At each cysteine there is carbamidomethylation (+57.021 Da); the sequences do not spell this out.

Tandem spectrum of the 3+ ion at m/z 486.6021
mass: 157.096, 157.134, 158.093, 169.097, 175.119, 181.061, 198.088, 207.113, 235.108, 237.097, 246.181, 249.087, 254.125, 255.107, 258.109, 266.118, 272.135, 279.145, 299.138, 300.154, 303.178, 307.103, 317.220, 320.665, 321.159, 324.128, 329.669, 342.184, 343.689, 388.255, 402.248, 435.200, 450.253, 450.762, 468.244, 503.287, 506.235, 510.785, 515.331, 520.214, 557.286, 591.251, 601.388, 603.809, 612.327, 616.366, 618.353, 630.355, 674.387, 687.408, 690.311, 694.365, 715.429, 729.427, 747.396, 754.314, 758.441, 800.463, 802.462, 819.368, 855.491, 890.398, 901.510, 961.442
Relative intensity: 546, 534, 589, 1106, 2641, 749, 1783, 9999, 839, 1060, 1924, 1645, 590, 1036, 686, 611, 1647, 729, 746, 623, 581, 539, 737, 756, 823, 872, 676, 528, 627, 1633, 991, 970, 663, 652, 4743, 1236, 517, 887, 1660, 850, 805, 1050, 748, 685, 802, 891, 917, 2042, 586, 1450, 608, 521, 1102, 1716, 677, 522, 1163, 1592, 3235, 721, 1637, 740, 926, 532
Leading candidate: KYGAHTAVDLVQR
How sure: 0.99
Molecular formula: C64H104N20O19 | Mass error: +4.0 ppm | Intensity explained: 23% | Protein: Transcriptional regulator, LuxR family (Rmet_1152, Q1LP88) | Organism: Cupriavidus metallidurans | Measured neutral mass: 1456.784 Da
Matched peaks: 175.119 (y1 +R), 303.178 (y2 +Q), 402.248 (y3 +V), 515.331 (y4 +L), 630.355 (y5 +D), 729.427 (y6 +V), 800.463 (y7 +A), 901.510 (y8 +T), 557.286 (b5), 279.145 (b5²⁺), 329.669 (b6²⁺ +T), 158.093 (y1-NH3), 510.785 (y9-H2O²⁺), 320.665 (b6-H2O²⁺), 321.159 (b6-NH3²⁺)

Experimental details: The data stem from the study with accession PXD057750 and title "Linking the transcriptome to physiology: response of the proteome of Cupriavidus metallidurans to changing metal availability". The sample was prepared from Cupriavidus metallidurans CH34. Sample details: medium: Tris-buffered mineral salt medium with sodium gluconate. enzyme=trypsin. The instrument was Orbitrap Exploris 480, and the fragmentation method was HCD.